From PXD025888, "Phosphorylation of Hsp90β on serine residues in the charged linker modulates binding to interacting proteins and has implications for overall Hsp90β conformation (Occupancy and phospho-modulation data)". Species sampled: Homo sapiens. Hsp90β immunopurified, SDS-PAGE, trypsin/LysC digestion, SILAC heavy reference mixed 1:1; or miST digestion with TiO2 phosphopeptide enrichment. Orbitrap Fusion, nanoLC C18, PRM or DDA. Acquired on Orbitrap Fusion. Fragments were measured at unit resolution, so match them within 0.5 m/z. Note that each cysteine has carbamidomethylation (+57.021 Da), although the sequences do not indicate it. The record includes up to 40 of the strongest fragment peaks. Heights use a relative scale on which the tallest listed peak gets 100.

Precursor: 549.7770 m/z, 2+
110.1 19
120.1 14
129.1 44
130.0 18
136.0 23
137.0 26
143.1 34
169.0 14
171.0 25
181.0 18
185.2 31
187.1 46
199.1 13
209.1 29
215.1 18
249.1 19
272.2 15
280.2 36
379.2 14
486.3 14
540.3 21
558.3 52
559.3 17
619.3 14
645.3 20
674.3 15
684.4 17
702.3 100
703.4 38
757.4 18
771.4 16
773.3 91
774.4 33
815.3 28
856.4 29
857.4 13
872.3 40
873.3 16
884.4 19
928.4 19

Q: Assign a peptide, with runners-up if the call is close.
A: EPVAGSPFER[Label:13C(6)15N(4)] (0.99)

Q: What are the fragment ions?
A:
ion	m/z
y1 +R[Label:13C(6)15N(4)]	185.2
y4 +PFE	558.3
y5 +S	645.3
y6 +G	702.3
y7 +A	773.3
y8 +V	872.3
b2-H2O	209.1
b4-H2O	379.2
a2	199.1
imm(F)	120.1
y4 iso1	559.3
y6 iso1	703.4
y7 iso1	774.4
y8 iso1	873.3

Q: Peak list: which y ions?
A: y1, y4, y5, y6, y7 and y8.

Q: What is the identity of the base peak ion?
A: The signal at m/z 702.3 corresponds to y6, namely the last 6 residues (GSPFER), charge 1+.

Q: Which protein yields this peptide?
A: Hypermethylated in cancer 2 protein (HIC2, Q96JB3), residues 343 to 352.

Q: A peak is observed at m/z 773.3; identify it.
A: The peak at m/z 773.3 belongs to y7, i.e. the last 7 residues (AGSPFER), charge 1+.